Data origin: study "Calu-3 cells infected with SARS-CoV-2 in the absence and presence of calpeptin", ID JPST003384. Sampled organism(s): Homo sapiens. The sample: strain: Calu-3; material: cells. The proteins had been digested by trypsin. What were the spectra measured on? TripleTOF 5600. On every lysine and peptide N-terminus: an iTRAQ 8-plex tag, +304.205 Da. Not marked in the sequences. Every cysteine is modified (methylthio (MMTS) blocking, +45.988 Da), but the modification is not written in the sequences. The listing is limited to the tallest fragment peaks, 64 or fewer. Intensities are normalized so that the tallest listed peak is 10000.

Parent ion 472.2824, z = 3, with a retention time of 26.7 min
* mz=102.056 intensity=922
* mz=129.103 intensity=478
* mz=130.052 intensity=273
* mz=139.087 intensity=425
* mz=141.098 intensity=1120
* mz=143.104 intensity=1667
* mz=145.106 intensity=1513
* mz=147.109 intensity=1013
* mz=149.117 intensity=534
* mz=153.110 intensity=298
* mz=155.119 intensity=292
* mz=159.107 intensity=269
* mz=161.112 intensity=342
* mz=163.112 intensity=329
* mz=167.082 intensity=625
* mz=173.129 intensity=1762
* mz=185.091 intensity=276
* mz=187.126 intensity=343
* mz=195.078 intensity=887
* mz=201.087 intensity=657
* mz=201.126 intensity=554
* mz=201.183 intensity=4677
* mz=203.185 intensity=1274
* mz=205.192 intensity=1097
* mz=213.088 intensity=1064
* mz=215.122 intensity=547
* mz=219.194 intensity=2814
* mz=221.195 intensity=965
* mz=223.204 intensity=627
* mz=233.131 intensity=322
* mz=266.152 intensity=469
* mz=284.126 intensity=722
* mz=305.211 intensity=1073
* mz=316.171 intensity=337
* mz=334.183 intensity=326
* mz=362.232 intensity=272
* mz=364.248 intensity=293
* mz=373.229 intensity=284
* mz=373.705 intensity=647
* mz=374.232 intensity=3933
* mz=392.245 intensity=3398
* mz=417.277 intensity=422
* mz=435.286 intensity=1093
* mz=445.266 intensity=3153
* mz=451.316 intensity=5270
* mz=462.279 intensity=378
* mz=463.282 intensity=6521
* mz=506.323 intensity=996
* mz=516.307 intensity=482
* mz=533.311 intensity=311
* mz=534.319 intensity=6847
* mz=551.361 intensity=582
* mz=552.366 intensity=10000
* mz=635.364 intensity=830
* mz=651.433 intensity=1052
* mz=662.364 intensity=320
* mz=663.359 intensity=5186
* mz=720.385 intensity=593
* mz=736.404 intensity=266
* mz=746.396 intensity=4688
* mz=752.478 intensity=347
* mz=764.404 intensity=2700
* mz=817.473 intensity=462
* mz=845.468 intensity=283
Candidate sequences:
1. SAAETVTK | 0.99
Mods: only the fixed ones; Chemical formula: C47[13C]14H107N15[15N]2O20; Theoretical neutral mass: 1413.8289 Da; Intensity explained: 60%; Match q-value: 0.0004; From protein: 10 kDa heat shock protein, mitochondrial (HSPE1, P61604); Position in protein: 21-28; Stretches of unproven order: none
Annotation:
552.366: y2
534.319: b3
463.282: b2
451.316: y1
663.359: b4
746.396: b5-H2O
392.245: b1
445.266: b2-H2O
764.404: b5
435.286: a2
305.211: whole tag
651.433: y3
506.323: a3
102.056: E immonium
635.364: a4
201.087: int. AE
516.307: b3-H2O
752.478: y4
364.248: a1
845.468: b6-H2O